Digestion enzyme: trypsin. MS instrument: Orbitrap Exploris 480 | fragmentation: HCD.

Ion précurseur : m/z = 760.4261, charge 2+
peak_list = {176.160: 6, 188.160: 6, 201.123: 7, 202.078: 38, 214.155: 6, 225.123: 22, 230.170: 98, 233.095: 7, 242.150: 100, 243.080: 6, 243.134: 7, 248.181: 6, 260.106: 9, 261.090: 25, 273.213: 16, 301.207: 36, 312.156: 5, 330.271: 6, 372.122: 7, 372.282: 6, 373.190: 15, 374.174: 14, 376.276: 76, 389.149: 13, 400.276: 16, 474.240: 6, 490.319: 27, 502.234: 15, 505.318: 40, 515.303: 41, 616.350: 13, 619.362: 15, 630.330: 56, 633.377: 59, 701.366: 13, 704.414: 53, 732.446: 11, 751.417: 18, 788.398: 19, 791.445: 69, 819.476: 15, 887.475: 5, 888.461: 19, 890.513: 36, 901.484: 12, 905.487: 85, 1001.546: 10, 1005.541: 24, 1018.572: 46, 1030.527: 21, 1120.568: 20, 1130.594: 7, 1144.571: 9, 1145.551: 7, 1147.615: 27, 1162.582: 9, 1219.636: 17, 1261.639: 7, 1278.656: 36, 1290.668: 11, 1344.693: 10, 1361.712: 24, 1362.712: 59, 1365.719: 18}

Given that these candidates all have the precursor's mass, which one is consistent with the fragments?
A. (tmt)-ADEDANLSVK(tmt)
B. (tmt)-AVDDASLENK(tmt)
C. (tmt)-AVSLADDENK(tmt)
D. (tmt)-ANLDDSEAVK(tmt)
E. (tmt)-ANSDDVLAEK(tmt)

B fits best. Count of matched b and y ions: 4 for A, 18 for B, 10 for C, 4 for D and 6 for E.

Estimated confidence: fairly high
Ion assignments: 230.170 (tag ion); 273.213 (a1); 301.207 (b1); 372.282 (a2); 376.276 (y1); 400.276 (b2); 490.319 (y2); 515.303 (b3); 619.362 (y3); 630.330 (b4); 701.366 (b5); 732.446 (y4); 751.417 (precursor-H2O++); 788.398 (b6); 819.476 (y5); 890.513 (y6); 901.484 (b7); 1005.541 (y7); 1030.527 (b8); 1120.568 (y8); 1144.571 (b9); 1219.636 (y9)